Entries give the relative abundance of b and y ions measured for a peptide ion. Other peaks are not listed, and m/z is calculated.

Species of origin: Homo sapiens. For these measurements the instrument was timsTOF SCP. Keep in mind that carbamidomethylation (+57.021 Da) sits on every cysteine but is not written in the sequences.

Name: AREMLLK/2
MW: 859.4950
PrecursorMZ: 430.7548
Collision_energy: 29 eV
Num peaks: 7
260.197 19 y2
373.281 7 y3
488.229 100 b4
504.321 14 y4
601.313 60 b5
633.364 8 y5
714.397 29 b6

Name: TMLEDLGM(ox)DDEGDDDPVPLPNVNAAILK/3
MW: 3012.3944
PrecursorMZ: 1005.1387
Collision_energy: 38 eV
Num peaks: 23
444.318 20 y4
470.285 36 y9^2
475.222 23 b4
526.827 23 y10^2
575.353 100 y11^2
590.249 14 b5
629.398 13 y6
673.414 29 y13^2
703.333 17 b6
728.466 28 y7
730.927 22 y14^2
760.355 27 b7
788.441 33 y15^2
842.509 15 y8
845.954 24 y16^2
907.390 31 b8
939.562 16 y9
1022.417 6 b9
1054.013 17 y20^2
1149.699 27 y11
1156.042 19 y22^2
1266.486 14 b11
1668.589 17 b15

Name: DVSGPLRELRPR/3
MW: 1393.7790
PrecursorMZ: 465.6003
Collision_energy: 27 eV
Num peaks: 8
272.172 88 y2
359.156 58 b4
518.822 19 y8^2
541.357 46 y4
547.333 100 y9^2
590.849 92 y10^2
670.399 52 y5
854.437 44 b8

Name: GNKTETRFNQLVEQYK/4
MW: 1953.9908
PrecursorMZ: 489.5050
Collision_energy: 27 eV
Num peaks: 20
300.167 23 b3
310.176 57 y2
333.676 35 y5^2
394.206 39 b7^2
401.214 30 b4
438.235 18 y3
467.741 33 b8^2
524.762 100 b9^2
530.257 25 b5
567.277 72 y4
588.791 39 b10^2
631.305 25 b6
645.333 29 b11^2
666.346 92 y5
713.378 43 y11^2
779.430 22 y6
787.406 12 b7
934.474 15 b8
1048.517 22 b9
1176.576 17 b10

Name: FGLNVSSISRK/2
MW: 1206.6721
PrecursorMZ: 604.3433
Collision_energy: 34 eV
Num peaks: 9
390.246 23 y3
432.224 51 b4
503.330 17 y4
531.293 30 b5
590.362 41 y5
677.394 100 y6
776.462 28 y7
890.505 66 y8
1060.611 8 y10

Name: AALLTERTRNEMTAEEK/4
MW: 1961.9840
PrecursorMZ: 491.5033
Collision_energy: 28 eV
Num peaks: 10
276.155 100 y2
378.224 38 b7^2
405.198 72 y3
476.235 73 y4
577.283 67 y5
708.323 47 y6
744.385 55 b13^2
837.366 44 y7
844.425 38 b15^2
951.409 28 y8

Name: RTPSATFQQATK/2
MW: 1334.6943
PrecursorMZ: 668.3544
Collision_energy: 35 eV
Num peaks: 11
248.160 48 y2
258.156 30 b2
447.256 70 y4
513.278 69 b5
614.326 100 b6
761.394 40 b7
889.453 56 b8
1078.553 50 y10
1088.548 80 b10
1179.600 36 y11
1189.596 29 b11

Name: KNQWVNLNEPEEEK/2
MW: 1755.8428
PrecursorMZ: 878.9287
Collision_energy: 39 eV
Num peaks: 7
371.204 95 b3
534.241 99 y4
631.293 77 y5
760.336 39 y6
770.394 59 b6
874.379 100 y7
1200.574 13 y10

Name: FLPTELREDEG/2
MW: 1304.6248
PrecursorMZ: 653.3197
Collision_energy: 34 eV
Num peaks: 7
261.160 93 b2
605.253 47 y5
718.337 100 y6
847.379 69 y7
948.427 50 y8
986.531 58 b8
1045.480 30 y9

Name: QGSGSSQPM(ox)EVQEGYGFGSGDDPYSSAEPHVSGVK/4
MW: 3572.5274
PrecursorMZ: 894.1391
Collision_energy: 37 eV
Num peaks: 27
246.181 46 y2
303.203 60 y3
330.141 66 b4
390.235 55 y4
417.173 83 b5
462.251 95 y9^2
489.303 31 y5
504.205 42 b6
630.815 63 y12^2
632.263 100 b7
679.341 48 y13^2
723.415 100 y7
794.368 76 y15^2
822.879 65 y16^2
852.457 73 y8
866.395 7 y17^2
876.352 55 b9
894.905 70 y18^2
923.495 57 y9
968.440 73 y19^2
996.950 73 y20^2
1005.394 27 b10
1078.482 64 y21^2
1097.559 34 y11
1104.463 46 b11
1106.993 44 y22^2
1171.514 33 y23^2

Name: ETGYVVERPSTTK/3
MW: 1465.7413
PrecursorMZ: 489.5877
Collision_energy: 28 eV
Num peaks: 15
248.160 28 y2
345.201 60 y6^2
349.208 60 y3
409.722 58 y7^2
436.240 39 y4
459.256 49 y8^2
508.790 100 y9^2
516.261 38 b9^2
533.293 43 y5
590.322 56 y10^2
618.833 25 y11^2
669.357 53 y12^2
689.394 24 y6
818.437 30 y7
917.505 42 y8

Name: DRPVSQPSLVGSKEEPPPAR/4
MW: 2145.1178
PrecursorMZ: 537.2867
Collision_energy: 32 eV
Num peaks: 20
342.177 86 b6^2
343.209 66 y3
369.188 63 b3
440.262 54 y4
468.257 38 b4
505.767 100 y9^2
534.278 90 y10^2
537.314 94 y5
555.289 61 b5
583.812 84 y11^2
640.354 46 y12^2
666.357 48 y6
683.347 80 b6
683.870 50 y13^2
795.400 67 y7
867.432 60 b8
889.476 14 y17^2
980.516 22 b9
1067.548 28 y10
1279.700 41 y12

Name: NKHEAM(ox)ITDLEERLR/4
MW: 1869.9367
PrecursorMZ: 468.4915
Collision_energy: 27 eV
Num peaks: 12
288.203 65 y2
364.163 100 b6^2
408.240 53 y6^2
465.754 63 y7^2
509.247 42 b4
516.278 59 y8^2
528.743 56 b9^2
572.820 50 y9^2
702.389 29 y5
727.319 38 b6
1031.548 10 y8
1298.604 26 b11